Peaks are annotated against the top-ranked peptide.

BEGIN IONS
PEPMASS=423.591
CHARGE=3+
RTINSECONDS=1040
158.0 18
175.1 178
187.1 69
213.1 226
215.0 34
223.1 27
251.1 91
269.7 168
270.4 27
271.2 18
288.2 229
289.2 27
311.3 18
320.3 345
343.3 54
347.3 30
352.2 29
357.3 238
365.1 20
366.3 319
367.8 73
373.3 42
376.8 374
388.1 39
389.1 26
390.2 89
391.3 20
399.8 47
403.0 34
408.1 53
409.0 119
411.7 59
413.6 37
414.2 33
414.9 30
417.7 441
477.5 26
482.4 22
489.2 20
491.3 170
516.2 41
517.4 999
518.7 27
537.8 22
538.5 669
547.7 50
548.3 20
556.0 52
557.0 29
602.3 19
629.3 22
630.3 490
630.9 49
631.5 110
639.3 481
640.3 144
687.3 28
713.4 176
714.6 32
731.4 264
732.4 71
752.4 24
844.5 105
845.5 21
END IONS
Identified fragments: 175.1 y1 +R; 288.2 y2 +L; 213.1 y3(2+) +H; 269.7 y4(2+) +L; 639.3 y5 +T; 320.3 y5(2+); 752.4 y6 +I; 376.8 y6(2+); 388.1 b2 +(tmt)-GT; 517.4 b3 +E; 630.3 b4 +I; 731.4 b5 +T; 366.3 b5(2+); 844.5 b6 +L; 491.3 b7(2+) +H; 713.4 b5-18; 357.3 b5-18(2+); 489.2 a3; 417.7 precursor-18(3+); 640.3 y5 isotope; 732.4 b5 isotope; 845.5 b6 isotope
Best match: (tmt)-GTEITLHLR (confidence 0.99)
Molecular formula: C53[13C]4H98N15[15N]O16; Theoretical neutral mass: 1267.7451 Da; Matched intensity: 70%; Backbone bonds with an ion: 7 of 8; Source protein: Chaperone protein HtpG (htpG, P0A6Z5)

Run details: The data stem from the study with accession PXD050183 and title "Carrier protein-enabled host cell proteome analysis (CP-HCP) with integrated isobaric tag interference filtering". In terms of species, the sample is from Escherichia coli. Recorded for this sample: strain: DH5-alpha; material: cell lysate digest; medium: LB broth. Cleaved with trypsin. Spectra from Orbitrap Fusion, fragmentation method CID. Fragment tolerance: 0.5 m/z.